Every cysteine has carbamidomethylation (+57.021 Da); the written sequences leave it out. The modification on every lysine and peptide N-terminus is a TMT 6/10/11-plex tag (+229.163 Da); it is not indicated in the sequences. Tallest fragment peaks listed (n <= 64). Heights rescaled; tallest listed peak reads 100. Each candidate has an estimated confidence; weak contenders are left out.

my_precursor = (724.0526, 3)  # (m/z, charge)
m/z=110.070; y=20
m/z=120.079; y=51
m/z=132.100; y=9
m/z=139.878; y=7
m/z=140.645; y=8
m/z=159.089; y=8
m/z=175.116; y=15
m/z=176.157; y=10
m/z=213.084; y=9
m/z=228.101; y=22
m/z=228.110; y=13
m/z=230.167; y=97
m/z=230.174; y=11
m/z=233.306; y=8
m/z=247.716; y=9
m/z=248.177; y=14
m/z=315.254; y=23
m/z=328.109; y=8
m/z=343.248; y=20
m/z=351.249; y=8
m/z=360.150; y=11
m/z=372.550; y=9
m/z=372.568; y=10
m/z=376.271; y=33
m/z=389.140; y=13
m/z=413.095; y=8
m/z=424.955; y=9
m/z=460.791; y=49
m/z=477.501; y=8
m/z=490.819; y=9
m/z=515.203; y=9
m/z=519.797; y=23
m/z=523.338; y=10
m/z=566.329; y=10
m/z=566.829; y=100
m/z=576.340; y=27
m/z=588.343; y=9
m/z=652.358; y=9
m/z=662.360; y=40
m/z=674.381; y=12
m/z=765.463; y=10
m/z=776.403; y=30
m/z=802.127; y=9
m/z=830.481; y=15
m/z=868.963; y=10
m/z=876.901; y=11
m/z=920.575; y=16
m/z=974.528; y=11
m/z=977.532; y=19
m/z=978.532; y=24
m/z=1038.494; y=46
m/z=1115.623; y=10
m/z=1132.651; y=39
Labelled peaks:
mz,ion
120.079,Imm-F
175.116,y1
213.084,DP internal
230.167,cleaved tag
315.254,a1
328.109,DPD internal
343.248,b1
360.150,FDP internal
460.791,y5^2
566.829,y7^2
662.360,b4
776.403,b5
830.481,PDFIK internal
920.575,y5
1038.494,b7
1115.623,y7-17
1132.651,y7
Match: IFGDNFDPDFIKQR (confidence 90%)
Mods: only the fixed ones
Calculated mass: 2169.1624 Da
Precursor error: -12.2 ppm
Share of listed intensity explained: 56%
Protein: Serine/threonine-protein kinase Sgk3 (Sgk3, Q9ERE3)
Protein's organism: Mus musculus
Observed mass: 2169.136 Da
Order taken from the database: F2-D4, F6-D7, P8-D9, F10-Q13

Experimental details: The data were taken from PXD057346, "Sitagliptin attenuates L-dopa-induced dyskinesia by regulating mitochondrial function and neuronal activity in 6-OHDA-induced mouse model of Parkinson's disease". Derived from Mus musculus. The sample: run type: fraction series; material: striatum; mixed conditions: vehicle + L-dopa and sitagliptin + L-dopa; fraction: fraction 11. The proteins were cleaved with trypsin. Instrument: Orbitrap Exploris 240; fragmentation: HCD.